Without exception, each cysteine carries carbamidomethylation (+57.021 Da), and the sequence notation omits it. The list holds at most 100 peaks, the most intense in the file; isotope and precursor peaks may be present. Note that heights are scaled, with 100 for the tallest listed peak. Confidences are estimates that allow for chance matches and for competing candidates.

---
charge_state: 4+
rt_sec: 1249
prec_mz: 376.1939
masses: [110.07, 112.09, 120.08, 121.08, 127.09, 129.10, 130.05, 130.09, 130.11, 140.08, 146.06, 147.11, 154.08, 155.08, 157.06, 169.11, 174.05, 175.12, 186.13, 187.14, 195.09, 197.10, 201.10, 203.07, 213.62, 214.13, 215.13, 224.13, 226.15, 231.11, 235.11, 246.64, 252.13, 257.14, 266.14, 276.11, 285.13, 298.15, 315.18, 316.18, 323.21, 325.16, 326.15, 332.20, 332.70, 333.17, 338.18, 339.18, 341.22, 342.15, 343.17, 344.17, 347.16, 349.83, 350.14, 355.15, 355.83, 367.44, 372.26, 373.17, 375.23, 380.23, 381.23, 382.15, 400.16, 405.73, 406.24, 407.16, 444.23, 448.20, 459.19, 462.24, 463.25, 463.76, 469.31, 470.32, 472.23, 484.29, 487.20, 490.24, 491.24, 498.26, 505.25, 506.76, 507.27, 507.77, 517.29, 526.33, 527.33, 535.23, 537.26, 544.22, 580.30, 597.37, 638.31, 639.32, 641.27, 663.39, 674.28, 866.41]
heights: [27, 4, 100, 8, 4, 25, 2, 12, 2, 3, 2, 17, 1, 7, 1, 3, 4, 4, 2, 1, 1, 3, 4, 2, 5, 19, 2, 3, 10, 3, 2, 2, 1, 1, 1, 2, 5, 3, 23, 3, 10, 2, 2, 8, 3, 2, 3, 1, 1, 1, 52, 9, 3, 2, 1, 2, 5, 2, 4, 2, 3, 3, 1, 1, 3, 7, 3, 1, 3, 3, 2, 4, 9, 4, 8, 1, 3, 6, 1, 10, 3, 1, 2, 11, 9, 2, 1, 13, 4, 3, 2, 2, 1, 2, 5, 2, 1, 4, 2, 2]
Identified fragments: 147.11 y1, 372.26 y3, 469.31 y4, 526.33 y5, 663.39 y6, 332.20 y6(2+), 405.73 y7(2+), 463.25 y8(2+), 506.76 y9(2+), 338.18 y9(3+), 580.30 y10(2+), 214.13 b2, 343.17 b3, 490.24 b4, 326.15 b8(3+), 129.10 y1-H2O, 130.09 y1-NH3, 197.10 b2-NH3, 325.16 b3-H2O, 472.23 b4-H2O, 674.28 b6-H2O, 186.13 a2, 315.18 a3, 127.09 internal-GP-CO, 155.08 internal-GP, 195.09 internal-HG, 203.07 internal-SD, 226.15 internal-PK, 235.11 internal-FS, 252.13 internal-GPP, 257.14 internal-FH-CO, 285.13 internal-FH, 323.21 internal-PPK, 342.15 internal-FHG, 380.23 internal-GPPK, 400.16 internal-DFH, 110.07 Imm-H, 112.09 Imm-R-NH3, 120.08 Imm-F, 121.08 Imm-F+i, 130.11 y1-H2O+i, 215.13 b2+i, 316.18 a3+i, 332.70 y6(2+)+i, 344.17 b3+i, 381.23 internal-GPPK+i, 406.24 y7(2+)+i, 470.32 y4+i, 491.24 b4+i, 507.27 y9(2+)+i, 507.77 y9(2+)+2i, 527.33 y5+i
Peptide: RGEFSDFHGPPKK
ID confidence: confident
Modified residues: none | Monoisotopic mass: 1500.7474 Da | Precursor error: -0.6 ppm | Protein match: Nucleolar protein 8 (NOL8, Q76FK4) | Organism: Homo sapiens

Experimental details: The sample originates from Homo sapiens. Conditions of this sample: method: label-free. The peptides result from digestion with trypsin. The peptide ions were fragmented by HCD.